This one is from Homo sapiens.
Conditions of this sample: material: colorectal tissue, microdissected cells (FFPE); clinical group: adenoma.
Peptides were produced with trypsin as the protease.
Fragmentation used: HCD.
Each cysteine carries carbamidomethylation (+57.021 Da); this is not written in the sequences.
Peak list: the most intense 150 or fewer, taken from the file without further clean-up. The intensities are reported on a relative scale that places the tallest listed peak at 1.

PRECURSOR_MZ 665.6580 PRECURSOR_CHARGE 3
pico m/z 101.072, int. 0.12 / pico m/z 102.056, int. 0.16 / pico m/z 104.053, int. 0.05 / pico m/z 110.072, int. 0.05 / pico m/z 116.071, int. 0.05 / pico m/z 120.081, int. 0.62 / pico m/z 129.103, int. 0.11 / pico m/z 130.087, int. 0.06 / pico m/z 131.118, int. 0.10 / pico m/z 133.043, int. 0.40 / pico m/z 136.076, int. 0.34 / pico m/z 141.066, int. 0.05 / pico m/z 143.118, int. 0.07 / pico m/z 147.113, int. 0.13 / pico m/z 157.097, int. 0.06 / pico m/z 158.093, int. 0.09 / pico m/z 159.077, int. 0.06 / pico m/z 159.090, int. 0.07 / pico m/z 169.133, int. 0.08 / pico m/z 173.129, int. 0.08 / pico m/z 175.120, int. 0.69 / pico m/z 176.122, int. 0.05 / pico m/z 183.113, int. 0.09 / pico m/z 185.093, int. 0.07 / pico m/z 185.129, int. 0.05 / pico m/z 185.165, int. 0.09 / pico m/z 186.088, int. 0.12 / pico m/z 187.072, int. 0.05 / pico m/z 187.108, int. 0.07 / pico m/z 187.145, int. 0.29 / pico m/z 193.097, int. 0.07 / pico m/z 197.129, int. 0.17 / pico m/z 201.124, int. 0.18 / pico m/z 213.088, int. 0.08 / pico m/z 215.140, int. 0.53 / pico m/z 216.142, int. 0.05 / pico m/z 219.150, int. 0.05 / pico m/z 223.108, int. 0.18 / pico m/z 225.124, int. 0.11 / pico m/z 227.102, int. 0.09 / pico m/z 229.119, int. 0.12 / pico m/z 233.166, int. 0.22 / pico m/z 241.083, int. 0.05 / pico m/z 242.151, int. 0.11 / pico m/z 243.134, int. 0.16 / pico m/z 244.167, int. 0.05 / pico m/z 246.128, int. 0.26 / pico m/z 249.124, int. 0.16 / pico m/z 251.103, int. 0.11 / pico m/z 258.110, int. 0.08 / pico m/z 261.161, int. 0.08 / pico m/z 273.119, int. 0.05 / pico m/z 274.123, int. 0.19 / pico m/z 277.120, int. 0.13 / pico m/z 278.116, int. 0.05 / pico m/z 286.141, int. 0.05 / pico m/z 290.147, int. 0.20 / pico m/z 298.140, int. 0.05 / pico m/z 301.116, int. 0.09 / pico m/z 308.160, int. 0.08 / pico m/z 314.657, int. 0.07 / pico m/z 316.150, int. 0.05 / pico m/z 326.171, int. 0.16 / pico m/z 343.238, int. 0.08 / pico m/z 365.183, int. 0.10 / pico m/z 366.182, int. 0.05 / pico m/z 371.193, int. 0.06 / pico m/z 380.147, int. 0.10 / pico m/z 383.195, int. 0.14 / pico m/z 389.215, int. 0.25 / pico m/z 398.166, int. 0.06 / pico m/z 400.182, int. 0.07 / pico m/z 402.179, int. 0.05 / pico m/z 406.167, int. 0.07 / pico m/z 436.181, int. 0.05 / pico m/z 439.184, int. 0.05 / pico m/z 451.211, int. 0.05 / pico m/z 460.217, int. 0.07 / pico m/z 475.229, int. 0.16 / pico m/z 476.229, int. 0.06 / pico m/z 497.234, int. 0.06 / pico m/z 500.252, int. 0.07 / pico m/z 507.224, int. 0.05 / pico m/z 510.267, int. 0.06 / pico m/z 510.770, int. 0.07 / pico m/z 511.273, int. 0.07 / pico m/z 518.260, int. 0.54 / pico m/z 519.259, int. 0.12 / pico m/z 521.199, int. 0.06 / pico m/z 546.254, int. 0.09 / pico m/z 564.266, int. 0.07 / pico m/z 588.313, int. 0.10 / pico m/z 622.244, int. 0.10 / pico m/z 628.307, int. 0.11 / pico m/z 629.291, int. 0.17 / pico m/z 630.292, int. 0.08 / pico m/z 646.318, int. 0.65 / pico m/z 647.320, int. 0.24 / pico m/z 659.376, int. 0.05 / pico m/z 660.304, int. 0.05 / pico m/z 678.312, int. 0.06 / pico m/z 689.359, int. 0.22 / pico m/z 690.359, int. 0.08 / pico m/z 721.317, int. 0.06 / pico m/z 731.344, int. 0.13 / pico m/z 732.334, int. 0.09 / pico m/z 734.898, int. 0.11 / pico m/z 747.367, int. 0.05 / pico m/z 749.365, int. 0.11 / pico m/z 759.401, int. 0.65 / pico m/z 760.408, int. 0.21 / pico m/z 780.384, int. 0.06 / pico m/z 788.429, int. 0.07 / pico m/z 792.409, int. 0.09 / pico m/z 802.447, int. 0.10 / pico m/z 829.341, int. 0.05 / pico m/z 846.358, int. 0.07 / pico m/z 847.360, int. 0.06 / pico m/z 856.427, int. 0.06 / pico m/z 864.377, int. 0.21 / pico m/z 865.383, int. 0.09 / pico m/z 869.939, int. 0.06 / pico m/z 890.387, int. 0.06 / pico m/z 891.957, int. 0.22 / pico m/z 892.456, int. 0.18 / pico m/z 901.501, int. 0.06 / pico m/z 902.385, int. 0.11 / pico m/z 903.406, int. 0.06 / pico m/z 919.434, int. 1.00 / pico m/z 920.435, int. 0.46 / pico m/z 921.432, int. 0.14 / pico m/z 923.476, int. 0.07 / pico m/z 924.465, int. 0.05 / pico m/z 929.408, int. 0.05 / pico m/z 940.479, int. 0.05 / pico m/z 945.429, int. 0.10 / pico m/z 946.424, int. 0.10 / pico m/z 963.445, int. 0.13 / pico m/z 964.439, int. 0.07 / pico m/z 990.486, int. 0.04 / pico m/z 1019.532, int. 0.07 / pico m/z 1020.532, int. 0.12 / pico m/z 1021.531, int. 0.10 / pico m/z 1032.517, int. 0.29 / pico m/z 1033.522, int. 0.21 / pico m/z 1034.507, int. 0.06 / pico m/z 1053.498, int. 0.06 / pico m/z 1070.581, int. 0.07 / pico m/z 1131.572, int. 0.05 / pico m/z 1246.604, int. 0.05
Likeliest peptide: ELTGYNADVICLQEVDR [very strong, 99%]
Molecular formula: C84H135N23O31S; Error: +5.3 ppm; Explained intensity: 59%; Neutral mass: 1993.952 Da; Residues whose order the peaks leave open: E1-L2, T3-Y5
Fragment assignments:
y7: 919.43
y1: 175.12
y5: 646.32
y6: 759.40
y4: 518.26
a2: 215.14
y7 M+1: 920.44
C(cam) immonium: 133.04
Y immonium: 136.08
y8: 1032.52
int. IC-CO: 246.13
y3: 389.22
y5 M+1: 647.32
y6 M+1: 760.41
b8: 864.38
y8 M+1: 1033.52
y2: 290.15
int. IC: 274.12
int. EV-CO: 201.12
y5-NH3: 629.29
a1: 102.06
b3-H2O: 326.17
b2: 243.13
y7 M+2: 921.43
b4-H2O: 383.20
b9: 963.45
b7-H2O: 731.34
int. NA: 186.09
int. EV: 229.12
y4 M+1: 519.26
Q immonium: 101.07
int. LQ: 242.15
y5-H2O: 628.31
b2-H2O: 225.12
b9-H2O: 945.43
int. NAD: 301.12
b5-H2O: 546.25
y1-NH3: 158.09
b8 M+1: 865.38
y5-NH3 M+1: 630.29
int. QE: 258.11
y5-H2O(2+): 314.66
b5: 564.27
y7(2+): 460.22
b8-H2O: 846.36
int. NADV: 400.18
y4-H2O: 500.25
b8-H2O M+1: 847.36
int. LQE: 371.19
int. TG: 159.08
b6: 678.31
int. AD: 187.07
int. YN: 278.12
int. CLQ: 402.18
y2-NH3: 273.12
int. ADV: 286.14
int. TG-H2O: 141.07
y7-H2O(2+): 451.21
b6-H2O: 660.30
y1 M+1: 176.12
y10: 1246.60
int. TGYN: 436.18
a2 M+1: 216.14